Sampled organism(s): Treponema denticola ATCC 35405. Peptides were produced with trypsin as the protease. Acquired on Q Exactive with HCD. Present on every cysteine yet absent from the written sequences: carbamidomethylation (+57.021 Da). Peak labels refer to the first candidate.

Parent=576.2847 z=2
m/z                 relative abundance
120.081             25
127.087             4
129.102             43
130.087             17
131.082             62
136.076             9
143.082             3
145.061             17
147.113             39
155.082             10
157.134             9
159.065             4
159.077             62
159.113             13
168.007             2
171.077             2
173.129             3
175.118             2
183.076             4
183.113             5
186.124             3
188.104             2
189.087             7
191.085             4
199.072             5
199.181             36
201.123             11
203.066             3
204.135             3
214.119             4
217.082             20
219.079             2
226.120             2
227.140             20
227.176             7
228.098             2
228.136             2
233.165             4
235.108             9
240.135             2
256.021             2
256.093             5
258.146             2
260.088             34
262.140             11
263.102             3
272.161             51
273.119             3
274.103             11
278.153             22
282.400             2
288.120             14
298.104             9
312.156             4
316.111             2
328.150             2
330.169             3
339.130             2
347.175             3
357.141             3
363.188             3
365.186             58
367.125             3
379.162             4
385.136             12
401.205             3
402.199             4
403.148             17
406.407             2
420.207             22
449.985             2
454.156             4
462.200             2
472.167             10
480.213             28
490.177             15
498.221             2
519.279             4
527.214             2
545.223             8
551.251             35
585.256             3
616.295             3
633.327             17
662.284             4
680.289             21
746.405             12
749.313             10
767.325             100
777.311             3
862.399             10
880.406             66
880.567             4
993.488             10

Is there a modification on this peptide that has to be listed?
Negative.

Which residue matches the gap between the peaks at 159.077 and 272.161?
The gap equals 113.084 and corresponds to leucine or isoleucine (L/I), which has a residue mass of 113.084.

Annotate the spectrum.
767.325 [y7], 880.406 [y8], 159.077 [b2], 131.082 [a2], 365.186 [y3], 272.161 [b3], 129.102 [y1-18], 147.113 [y1], 199.181 [internal IL-28], 551.251 [y5], 480.213 [y4], 278.153 [y2], 680.289 [y6], 217.082 [internal SE], 403.148 [internal SEAD], 130.087 [y1-17], 288.120 [internal SEA], 201.123 [internal LS], 274.103 [internal ADS], 862.399 [y8-18], 993.488 [y9], 749.313 [y7-18], 227.176 [internal IL], 189.087 [internal SE-28], 183.113 [internal LS-18], 199.072 [internal SE-18], 256.093 [internal ADS-18], 191.085 [internal SM-28], 312.156 [internal LSE-18], 662.284 [y6-18], 401.205 [internal LSEA], 173.129 [internal LS-28], 347.175 [y3-18], 203.066 [internal DS], 330.169 [internal LSE], 219.079 [internal SM], 462.200 [y4-18]

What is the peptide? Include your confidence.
{"SAILSEADSMK": "99%"}

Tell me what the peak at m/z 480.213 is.
The peak at m/z 480.213 is assigned to y4, which represents the last 4 residues (DSMK), charge 1+.

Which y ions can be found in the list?
y1, y2, y3, y4, y5, y6, y7, y8 and y9.

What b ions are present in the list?
b2 and b3.

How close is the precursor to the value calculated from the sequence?
Error in ppm: +0.7 (calculated m/z 576.2843).